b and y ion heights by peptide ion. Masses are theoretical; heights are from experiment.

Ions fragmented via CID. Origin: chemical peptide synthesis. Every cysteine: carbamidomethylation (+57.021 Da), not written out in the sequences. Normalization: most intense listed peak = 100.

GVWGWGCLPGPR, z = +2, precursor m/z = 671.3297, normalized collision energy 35
272.1717 2 y2
329.1932 2 y3
343.1765 4 b3
350.1840 1 y6^2
400.1979 14 b4
426.2459 59 y4
471.7343 1 y8^2
500.2451 1 y9^2
539.3300 10 y5
586.2772 32 b5
593.2847 100 y10^2
642.8190 2 y11^2
643.2987 10 b6
699.3607 11 y6
756.3821 67 y7
803.3293 6 b7
916.4134 39 b8
942.4614 24 y8
999.4829 26 y9
1013.4662 3 b9
1070.4877 1 b10
1167.5404 1 b11
1185.5623 2 y10

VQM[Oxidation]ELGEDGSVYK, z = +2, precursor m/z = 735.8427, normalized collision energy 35
228.1343 7 b2
310.1761 8 y2
334.6661 1 y6^2
375.1697 6 b3
399.1874 1 y7^2
409.2445 4 y3
484.2402 1 y9^2
496.2766 4 y4
504.2122 10 b4
548.7615 1 y10^2
553.2980 17 y5
617.2963 28 b5
622.2792 21 y11^2
668.3250 20 y6
674.3178 6 b6
686.3085 18 y12^2
797.3676 14 y7
803.3604 9 b7
854.3890 100 y8
918.3873 7 b8
967.4731 33 y9
975.4088 2 b9
1062.4408 3 b10
1096.5157 27 y10
1161.5093 6 b11
1243.5511 65 y11
1324.5725 6 b12

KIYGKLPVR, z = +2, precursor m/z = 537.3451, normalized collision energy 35
175.1190 9 y1
242.1863 7 b2
274.1874 1 y2
306.7132 2 y5^2
335.2239 3 y6^2
352.2287 1 b6^2
371.2401 20 y3
405.2496 6 b3
416.7556 46 y7^2
450.2893 1 b8^2
462.2711 8 b4
473.2976 63 y8^2
484.3242 31 y4
590.3661 8 b5
612.4191 10 y5
669.4406 40 y6
703.4501 6 b6
800.5029 1 b7
832.5040 100 y7
899.5713 8 b8
945.5880 20 y8

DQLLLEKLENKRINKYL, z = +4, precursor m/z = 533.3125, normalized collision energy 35
212.1337 1 y3^2
244.0928 28 b2
269.1552 1 y4^2
269.5009 1 y6^3
295.1652 5 y2
312.1993 3 y7^3
350.2136 4 y8^3
357.1768 12 b3
393.2278 2 y9^3
403.7478 3 y6^2
423.2602 2 y3
430.9225 10 y10^3
467.7953 19 y7^2
470.2609 7 b4
473.6208 13 y11^3
477.2870 10 b8^2
494.2876 5 b12^3
516.6350 14 y12^3
524.8167 100 y8^2
537.3031 1 y4
541.8082 1 b9^2
554.3297 44 y13^3
583.3450 3 b5
589.3380 7 y9^2
598.8297 3 b10^2
645.8801 7 y10^2
650.3872 3 y5
662.8772 3 b11^2
667.0493 37 b16^3
672.4052 13 y16^3
709.9276 6 y11^2
712.3876 3 b6
740.9277 5 b12^2
774.4489 6 y12^2
797.4698 9 b13^2
806.4883 3 y6
830.9908 4 y13^2
840.4825 2 b7
854.4912 1 b14^2
887.5329 1 y14^2
918.5387 1 b15^2
934.5833 4 y7
944.0750 1 y15^2
953.5666 2 b8
1048.6262 1 y8
1082.6093 1 b9
1177.6688 1 y9
1290.7528 1 y10

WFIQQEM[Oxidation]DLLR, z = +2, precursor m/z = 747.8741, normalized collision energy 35
288.2030 19 y2
332.1783 2 y5^2
334.1550 62 b2
396.6996 1 y6^2
401.2871 14 y3
447.2391 25 b3
460.7289 1 y7^2
516.3140 31 y4
524.7582 5 y8^2
575.2977 14 b4
581.3002 46 y9^2
654.8345 11 y10^2
663.3494 34 y5
703.3562 23 b5
792.3920 52 y6
832.3988 7 b6
920.4506 76 y7
979.4342 5 b7
1048.5092 100 y8
1094.4612 7 b8
1161.5933 73 y9
1207.5452 11 b9
1308.6616 6 y10
1320.6293 11 b10

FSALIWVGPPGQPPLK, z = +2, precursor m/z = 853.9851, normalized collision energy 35
306.1448 1 b3
357.2496 1 y3
417.2476 1 y8^2
419.2289 4 b4
445.7584 1 y9^2
454.3024 21 y4
532.3130 8 b5
582.3610 1 y5
588.3322 1 y11^2
639.3824 1 y6
644.8743 1 y12^2
701.4163 2 y13^2
718.3923 11 b6
736.4352 2 y7
736.9348 2 y14^2
780.4509 1 y15^2
817.4607 37 b7
833.4880 77 y8
874.4822 21 b8
890.5094 100 y9
971.5349 1 b9
989.5778 27 y10
1068.5876 1 b10
1125.6091 1 b11
1175.6571 42 y11
1253.6677 27 b12
1288.7412 7 y12
1350.7205 1 b13
1401.8253 1 y13
1447.7732 1 b14
1472.8624 1 y14
1559.8944 1 y15
1560.8573 2 b15

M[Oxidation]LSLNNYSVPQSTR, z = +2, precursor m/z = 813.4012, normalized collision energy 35
261.1267 1 b2
276.1666 1 y2
348.1588 1 b3
363.1987 2 y3
461.2428 1 b4
469.2405 1 y8^2
491.2572 1 y4
526.2620 1 y9^2
575.2858 2 b5
583.2834 8 y10^2
588.3100 100 y5
683.3415 2 y12^2
687.3784 9 y6
689.3287 2 b6
774.4105 14 y7
852.3920 4 b7
937.4738 5 y8
939.4241 3 b8
1038.4924 27 b9
1051.5167 5 y9
1135.5452 1 b10
1165.5596 7 y10
1263.6038 1 b11
1278.6437 3 y11
1350.6359 3 b12
1365.6757 4 y12
1451.6835 1 b13
1478.7598 1 y13

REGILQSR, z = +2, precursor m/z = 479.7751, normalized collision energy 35
175.1190 51 y1
252.1505 11 y4^2
262.1510 22 y2
285.1739 9 b5^2
286.1510 87 b2
337.2032 11 y6^2
343.1725 18 b3
349.2032 16 b6^2
390.2096 20 y3
392.7192 23 b7^2
401.7245 13 y7^2
456.2565 93 b4
503.2936 15 y4
569.3406 79 b5
616.3777 24 y5
673.3992 100 y6
697.3992 89 b6
784.4312 80 b7
802.4418 99 y7

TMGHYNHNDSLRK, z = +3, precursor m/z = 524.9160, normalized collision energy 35
214.0916 1 b4^2
233.0954 9 b2
252.1686 2 y4^2
290.1169 2 b3
303.2139 1 y2
309.6821 1 y5^2
366.7036 5 y6^2
416.2980 2 y3
421.1741 11 b7^2
427.1758 6 b4
435.2330 6 y7^2
478.1956 14 b8^2
492.2545 9 y8^2
503.3300 18 y4
535.7090 9 b9^2
573.7861 15 y9^2
579.2251 1 b10^2
590.2391 3 b5
618.3569 12 y5
635.7671 1 b11^2
642.3156 15 y10^2
670.8264 100 y11^2
704.2820 3 b6
713.8177 4 b12^2
732.3999 10 y6
736.3466 8 y12^2
841.3410 2 b7
869.4588 1 y7
955.3839 1 b8
983.5017 1 y8
1070.4109 1 b9
1146.5651 1 y9
1270.5270 1 b11

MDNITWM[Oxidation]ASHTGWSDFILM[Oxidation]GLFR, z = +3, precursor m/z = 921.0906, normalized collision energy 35
320.1678 1 y5^2
322.1874 30 y2
361.1176 7 b3
433.2519 1 y7^2
435.2714 5 y3
474.2017 6 b4
492.2929 51 y4
564.2995 2 y9^2
575.2494 13 b5
607.8156 3 y10^2
639.3283 47 y5
652.7736 4 b11^2
681.2843 3 b12^2
700.8552 9 y11^2
729.3659 5 y12^2
752.4124 100 y6
761.3287 17 b6
774.3239 27 b13^2
817.8400 13 b14^2
848.4193 10 y14^2
865.4964 66 y7
875.3534 36 b15^2
891.9352 15 y15^2
908.3641 6 b7
948.8876 18 b16^2
979.4012 3 b8
1000.9715 11 y17^2
1005.4297 67 b17^2
1012.5648 27 y8
1061.9717 49 b18^2
1066.4332 5 b9
1094.0111 14 y18^2
1127.5918 36 y9
1135.4894 93 b19^2
1144.5350 56 y19^2
1164.0001 25 b20^2
1203.4922 7 b10
1214.6238 25 y10
1220.5421 93 b21^2
1258.0985 4 y21^2
1294.0764 35 b22^2
1304.5398 4 b11
1315.6119 5 y22^2
1361.5613 10 b12
1400.7031 4 y11
1457.7246 2 y12
1547.6406 5 b13
1558.7722 1 y13
1634.6726 1 b14
1695.8312 3 y14
1749.6996 2 b15
1896.7679 1 b16

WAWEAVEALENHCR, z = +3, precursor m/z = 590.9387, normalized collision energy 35
168.0784 1 y2^2
175.1190 1 y1
236.6079 1 y3^2
258.1237 6 b2
293.6294 1 y4^2
335.1496 1 y2
358.1507 1 y5^2
414.6927 1 y6^2
444.2030 2 b3
450.2112 3 y7^2
472.2085 1 y3
514.7325 3 y8^2
564.2667 14 y9^2
573.2456 4 b4
586.2515 1 y4
599.7853 7 y10^2
644.2827 1 b5
664.3066 32 y11^2
715.2940 2 y5
718.8333 1 b12^2
743.3511 1 b6
757.3463 100 y12^2
798.8486 1 b13^2
828.3781 1 y6
872.3937 1 b7
899.4152 1 y7
943.4308 1 b8
1028.4578 1 y8
1056.5149 1 b9
1127.5262 1 y9
1185.5575 1 b10
1198.5634 1 y10
1299.6005 1 b11
1327.6060 1 y11

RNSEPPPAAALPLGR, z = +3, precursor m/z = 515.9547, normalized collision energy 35
173.1159 1 y3^2
175.1190 1 y1
221.6423 4 y4^2
232.1404 1 y2
244.1166 1 b4^2
271.1513 1 b2
278.1843 2 y5^2
292.6430 1 b5^2
313.7029 1 y6^2
341.1694 4 b6^2
345.2245 1 y3
349.2214 2 y7^2
358.1833 1 b3
384.7400 1 y8^2
389.6957 6 b7^2
425.2143 12 b8^2
433.2664 1 y9^2
442.2773 72 y4
460.7329 34 b9^2
481.7927 2 y10^2
487.2259 9 b4
496.2514 52 b10^2
530.3191 11 y11^2
552.7935 100 b11^2
555.3613 14 y5
584.2787 4 b5
601.3198 1 b12^2
626.3984 12 y6
638.3564 1 y13^2
657.8619 1 b13^2
681.3315 1 b6
686.3726 1 b14^2
695.3779 1 y14^2
697.4355 5 y7
768.4727 3 y8
778.3842 1 b7
849.4213 3 b8
865.5254 3 y9
920.4584 1 b9
962.5782 1 y10
991.4955 5 b10
1104.5796 1 b11

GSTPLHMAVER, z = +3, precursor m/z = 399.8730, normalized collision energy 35
145.0608 11 b2
175.1190 12 y1
202.1186 2 y3^2
237.6372 1 y4^2
246.1084 2 b3
297.1557 3 b6^2
303.1574 5 y5^2
304.1616 18 y2
343.1612 3 b4
362.6760 6 b7^2
371.6869 10 y6^2
403.2299 5 y3
428.2289 18 y7^2
447.7287 7 b9^2
456.2453 2 b5
474.2671 12 y4
476.7553 53 y8^2
512.2501 6 b10^2
527.2791 100 y9^2
570.7952 2 y10^2
593.3042 3 b6
605.3076 5 y5
724.3447 1 b7
742.3665 2 y6
795.3818 1 b8
855.4506 1 y7
894.4502 1 b9
952.5033 1 y8
1023.4928 1 b10

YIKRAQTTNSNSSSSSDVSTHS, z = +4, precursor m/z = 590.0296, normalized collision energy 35
203.1284 11 b3^2
211.4675 1 b5^3
243.1088 5 y2
254.1537 1 b6^3
265.6321 4 y5^2
277.1547 1 b2
287.8362 1 b7^3
321.5188 1 b8^3
323.1456 2 y6^2
344.1565 16 y3
366.6616 10 y7^2
388.5438 2 b10^3
405.2496 1 b3
410.1776 18 y8^2
426.5581 6 b11^3
431.1885 100 y4
431.2507 100 b7^2
453.6936 22 y9^2
455.5688 64 b12^3
481.7745 2 b8^2
484.5794 32 b13^3
497.2096 10 y10^2
513.5901 20 b14^3
530.2569 83 y5
538.7960 5 b9^2
540.7256 9 y11^2
542.6008 5 b15^3
632.3879 5 b5
639.3335 22 b11^2
645.2839 58 y6
651.6229 1 y19^3
671.9872 21 b19^3
682.8495 53 b12^2
698.2845 1 y14^2
705.6698 5 b20^3
726.3655 74 b13^2
732.3159 57 y7
748.8084 2 y15^2
769.8815 55 b14^2
799.3323 1 y16^2
813.3975 22 b15^2
819.3479 36 y8
856.9136 4 b16^2
861.4941 1 b7
863.3615 1 y17^2
906.3799 41 y9
914.4270 76 b17^2
963.9612 2 b18^2
993.4120 6 y10
1080.4440 1 y11